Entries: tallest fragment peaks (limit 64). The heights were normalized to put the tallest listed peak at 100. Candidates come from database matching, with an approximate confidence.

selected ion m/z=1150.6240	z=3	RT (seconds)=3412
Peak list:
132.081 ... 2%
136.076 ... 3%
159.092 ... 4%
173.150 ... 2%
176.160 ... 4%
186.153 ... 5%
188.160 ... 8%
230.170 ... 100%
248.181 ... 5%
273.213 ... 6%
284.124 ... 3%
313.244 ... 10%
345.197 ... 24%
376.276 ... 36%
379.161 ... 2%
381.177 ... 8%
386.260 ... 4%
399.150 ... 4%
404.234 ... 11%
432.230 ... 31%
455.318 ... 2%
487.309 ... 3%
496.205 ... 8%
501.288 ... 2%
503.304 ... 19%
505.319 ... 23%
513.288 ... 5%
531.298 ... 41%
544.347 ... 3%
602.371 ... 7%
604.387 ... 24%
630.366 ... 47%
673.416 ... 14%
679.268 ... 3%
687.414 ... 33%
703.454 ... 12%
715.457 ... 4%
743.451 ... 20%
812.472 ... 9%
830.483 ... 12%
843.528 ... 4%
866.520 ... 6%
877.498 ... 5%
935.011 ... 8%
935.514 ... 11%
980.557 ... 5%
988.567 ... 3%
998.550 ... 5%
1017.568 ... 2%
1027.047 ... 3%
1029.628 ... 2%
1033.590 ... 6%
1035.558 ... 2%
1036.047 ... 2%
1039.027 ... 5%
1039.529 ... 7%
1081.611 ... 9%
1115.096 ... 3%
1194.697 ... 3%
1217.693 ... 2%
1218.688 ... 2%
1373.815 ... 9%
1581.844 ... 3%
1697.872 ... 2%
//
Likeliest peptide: (+229.16)-N(+0.98)SVVISWK(+229.16)PPADDGGSWITNYVVEK(+229.16), probability 99%
Mods: a TMT 6/10/11-plex tag on the N-terminus, deamidation on N1, a TMT 6/10/11-plex tag on K8 and a TMT 6/10/11-plex tag on K25 | Calculated monoisotopic mass: 3448.8487 Da | Intensity explained: 85% | Bond coverage: 18 of 24 | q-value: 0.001 | From protein: Titin (Ttn, A2ASS6) | Protein positions: 32527-32551 | Residues the ladder does not order: W7-K8, P9-D12, G14-S16
Explained peaks: 136.08 is immonium Y; 159.09 is immonium W; 230.17 is tag ion; 284.12 is PAD internal; 345.20 is b1; 376.28 is y1; 379.16 is TNY internal; 381.18 is PPAD internal; 399.15 is PADD internal; 404.23 is a2; 432.23 is b2; 455.32 is K(+229.16)P internal; 487.31 is y2-18; 496.21 is PPADD internal; 503.30 is a3; 505.32 is y2; 513.29 is b3-18; 531.30 is b3; 544.35 is WK(+229.16) internal; 602.37 is a4; 604.39 is y3; 630.37 is b4; 687.41 is b8(2+); 703.45 is y4; 715.46 is a5; 743.45 is b5; 812.47 is b6-18; 830.48 is b6; 866.52 is y5; 877.50 is b12(2+); 935.01 is b13(2+); 935.51 is b13(2+) 13C; 980.56 is y6; 998.55 is b7-18; 1035.56 is b16(2+); 1039.03 is y17(2+); 1039.53 is y17(2+) 13C; 1081.61 is y7; 1194.70 is y8; 1373.82 is b8; 1581.84 is y12

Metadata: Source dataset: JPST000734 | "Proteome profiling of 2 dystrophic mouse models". Species sampled: Mus musculus. The sample: strain: C57BL/6 background; material: tibialis anterior muscle; health: mixed: healthy and Duchenne muscular dystrophy models; multiplexed genotypes: wild type, mdx, mdx52 (3 mice each); fraction: IEF fraction 27. The digesting enzyme was trypsin. The instrument in this experiment was Q Exactive; ions were fragmented by HCD.